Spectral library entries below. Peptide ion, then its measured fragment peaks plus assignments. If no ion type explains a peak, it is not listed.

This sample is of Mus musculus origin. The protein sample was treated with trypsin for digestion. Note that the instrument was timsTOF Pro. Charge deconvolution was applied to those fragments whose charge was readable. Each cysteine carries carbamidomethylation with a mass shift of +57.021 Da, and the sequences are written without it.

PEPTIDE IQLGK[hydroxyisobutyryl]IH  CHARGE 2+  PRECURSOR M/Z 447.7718
[242.149, 4.3%] "b2+";[269.162, 2.4%] "y2+";[355.235, 2.2%] "b3+";[385.243, 3.8%] "internal-LGK[hydroxyisobutyryl]";[391.236, 2.6%] "y6++";[439.256, 2.2%] "prec-NH3++";[483.286, 2.1%] "y3+";[498.326, 2.0%] "internal-LGK[hydroxyisobutyryl]I";[522.304, 1.9%] "y4-H2O+";[540.313, 26.3%] "y4+";
[626.389, 2.0%] "b5+";[653.396, 100.0%] "y5+";[764.425, 19.8%] "y6-NH3+";[781.456, 21.7%] "y6+";[894.536, 25.7%] "prec+"
Conf.: fairly high, 90%

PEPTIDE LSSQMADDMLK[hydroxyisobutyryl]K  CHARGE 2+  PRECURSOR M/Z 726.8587
[347.138, 1.3%] "internal-SQM";[361.245, 3.7%] "y2+";[416.212, 2.7%] "b4+";[434.173, 1.7%] "internal-SSQM";[530.227, 1.3%] "b5-NH3+";[547.255, 5.8%] "b5+";[661.807, 1.7%] "y11-NH3++";[670.318, 1.8%] "y11++";[716.294, 5.2%] "b7-NH3+";[720.394, 4.9%] "y5+";
[835.422, 12.3%] "y6+";[906.459, 30.2%] "y7+";[979.384, 1.2%] "b9+";[1037.502, 18.3%] "y8+";[1074.460, 1.8%] "b10-H2O+";[1165.558, 8.5%] "y9+";[1234.572, 7.3%] "y10-H2O+";[1252.589, 16.1%] "y10+";[1306.599, 1.6%] "b11+";[1339.629, 1.7%] "y11+";
[1452.710, 100.0%] "prec+"
Conf.: fairly high, 90%